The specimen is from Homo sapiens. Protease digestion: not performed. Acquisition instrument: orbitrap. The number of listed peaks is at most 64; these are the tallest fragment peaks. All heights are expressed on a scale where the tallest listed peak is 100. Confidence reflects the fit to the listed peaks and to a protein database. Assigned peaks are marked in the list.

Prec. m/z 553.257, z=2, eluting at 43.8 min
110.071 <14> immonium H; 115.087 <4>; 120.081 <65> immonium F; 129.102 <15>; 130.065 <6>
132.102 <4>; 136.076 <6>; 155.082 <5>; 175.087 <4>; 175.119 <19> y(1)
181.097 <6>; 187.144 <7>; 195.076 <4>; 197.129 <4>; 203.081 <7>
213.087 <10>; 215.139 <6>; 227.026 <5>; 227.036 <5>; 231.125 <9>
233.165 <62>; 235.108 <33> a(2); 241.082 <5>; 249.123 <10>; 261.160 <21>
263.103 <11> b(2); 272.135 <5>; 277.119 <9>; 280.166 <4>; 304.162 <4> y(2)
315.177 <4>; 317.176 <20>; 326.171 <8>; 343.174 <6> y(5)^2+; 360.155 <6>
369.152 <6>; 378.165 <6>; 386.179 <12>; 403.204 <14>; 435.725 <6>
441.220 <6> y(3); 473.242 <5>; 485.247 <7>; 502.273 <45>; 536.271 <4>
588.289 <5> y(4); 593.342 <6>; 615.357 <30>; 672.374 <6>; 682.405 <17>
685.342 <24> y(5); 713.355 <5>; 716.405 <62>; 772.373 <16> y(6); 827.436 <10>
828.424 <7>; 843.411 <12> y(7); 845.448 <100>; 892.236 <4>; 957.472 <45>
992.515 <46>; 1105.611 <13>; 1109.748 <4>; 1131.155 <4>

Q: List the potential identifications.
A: DFASPFHER (99%)